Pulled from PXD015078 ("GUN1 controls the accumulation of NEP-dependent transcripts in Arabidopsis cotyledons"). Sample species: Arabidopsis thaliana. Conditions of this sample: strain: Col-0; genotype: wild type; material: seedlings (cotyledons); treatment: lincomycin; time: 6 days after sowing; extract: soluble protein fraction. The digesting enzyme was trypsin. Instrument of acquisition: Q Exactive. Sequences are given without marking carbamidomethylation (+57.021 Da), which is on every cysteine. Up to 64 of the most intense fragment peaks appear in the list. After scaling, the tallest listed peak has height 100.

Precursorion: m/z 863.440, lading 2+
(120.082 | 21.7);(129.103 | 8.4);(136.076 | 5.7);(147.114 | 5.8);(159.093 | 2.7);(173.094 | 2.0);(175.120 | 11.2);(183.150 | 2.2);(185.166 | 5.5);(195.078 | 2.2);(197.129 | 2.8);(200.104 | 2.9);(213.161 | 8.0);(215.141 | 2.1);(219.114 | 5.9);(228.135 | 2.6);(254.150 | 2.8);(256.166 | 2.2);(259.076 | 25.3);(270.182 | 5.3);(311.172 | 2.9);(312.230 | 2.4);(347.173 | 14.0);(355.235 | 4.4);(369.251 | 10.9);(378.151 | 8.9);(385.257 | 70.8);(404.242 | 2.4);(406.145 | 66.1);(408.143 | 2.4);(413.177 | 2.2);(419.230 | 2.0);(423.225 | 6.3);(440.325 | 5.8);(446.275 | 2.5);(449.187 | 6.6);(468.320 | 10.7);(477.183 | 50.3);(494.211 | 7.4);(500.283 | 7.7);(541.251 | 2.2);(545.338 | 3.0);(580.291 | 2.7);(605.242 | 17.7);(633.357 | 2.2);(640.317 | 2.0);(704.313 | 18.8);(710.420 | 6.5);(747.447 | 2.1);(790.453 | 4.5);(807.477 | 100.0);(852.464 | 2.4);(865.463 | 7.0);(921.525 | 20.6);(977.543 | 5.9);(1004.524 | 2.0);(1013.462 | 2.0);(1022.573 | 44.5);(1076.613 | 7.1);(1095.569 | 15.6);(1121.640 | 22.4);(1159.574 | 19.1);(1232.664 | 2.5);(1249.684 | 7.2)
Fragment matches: 120.082: imm(F), 175.120: y1+, 195.078: b2-CH4SO+, 200.104: int. AQ, 219.114: int. FA, 228.135: int. QV, 259.076: b2+, 347.173: int. FAQ, 378.151: a3+, 385.257: y3+, 404.242: y7++, 406.145: b3+, 423.225: int. PPID, 449.187: a4+, 477.183: b4+, 494.211: int. M[Oxidation]FAQ, 500.283: y4+, 605.242: b5+, 640.317: b6-CH4SO+, 704.313: b6+, 710.420: y6+, 790.453: y7-NH3+, 807.477: y7+, 921.525: y8+, 1022.573: y9+, 1121.640: y10+, 1232.664: y11-NH3+, 1249.684: y11+
Leading candidate: [Gln->pyro-Glu]-QM[Oxidation]FAQVTNPPIDPIR, very high, 99%
Mods: cyclisation to pyroglutamate on the N-terminus and oxidation on M2 | Chemical formula: C77H120N20O23S | Calculated mass: 1724.8556 Da | Cleavages seen: 11 of 14 | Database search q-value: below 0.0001 | Residues the ladder does not order: Q1-M2, P10-I11, P13-I14